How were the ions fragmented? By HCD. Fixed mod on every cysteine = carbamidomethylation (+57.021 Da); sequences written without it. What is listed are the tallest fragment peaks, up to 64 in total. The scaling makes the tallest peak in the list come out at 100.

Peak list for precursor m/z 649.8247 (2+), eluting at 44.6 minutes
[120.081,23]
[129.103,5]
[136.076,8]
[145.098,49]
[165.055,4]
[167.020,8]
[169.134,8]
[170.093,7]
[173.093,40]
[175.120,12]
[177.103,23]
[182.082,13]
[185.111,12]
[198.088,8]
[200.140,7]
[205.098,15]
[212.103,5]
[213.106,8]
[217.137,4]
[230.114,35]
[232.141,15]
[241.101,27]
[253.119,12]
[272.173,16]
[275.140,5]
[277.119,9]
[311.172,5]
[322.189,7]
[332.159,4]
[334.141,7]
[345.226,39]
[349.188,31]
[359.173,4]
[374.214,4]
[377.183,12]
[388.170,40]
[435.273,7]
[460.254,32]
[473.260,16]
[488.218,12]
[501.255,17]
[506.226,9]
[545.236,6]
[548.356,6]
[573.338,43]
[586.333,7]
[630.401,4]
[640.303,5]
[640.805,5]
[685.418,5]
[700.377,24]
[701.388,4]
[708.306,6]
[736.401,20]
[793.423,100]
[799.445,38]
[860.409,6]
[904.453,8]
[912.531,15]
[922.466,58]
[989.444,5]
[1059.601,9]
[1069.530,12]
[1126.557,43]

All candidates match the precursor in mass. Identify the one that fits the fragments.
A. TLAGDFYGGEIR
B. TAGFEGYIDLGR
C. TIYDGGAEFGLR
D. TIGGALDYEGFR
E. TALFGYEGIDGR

The answer is B.

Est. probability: 99%
Fragment assignments:
immonium F	120.081
immonium Y	136.076
a2	145.098
b2	173.093
y1	175.120
int GF-CO	177.103
int GF	205.098
b3-H2O	212.103
b3	230.114
y2	232.141
int FE	277.119
int GFE	334.141
y3	345.226
a4	349.188
b4-H2O	359.173
b4	377.183
y4	460.254
b5-H2O	488.218
b5	506.226
b6-H2O	545.236
y5	573.338
b7-H2O	708.306
y6	736.401
y7	793.423
y8-H2O	904.453
y8	922.466
y9	1069.530
y10	1126.557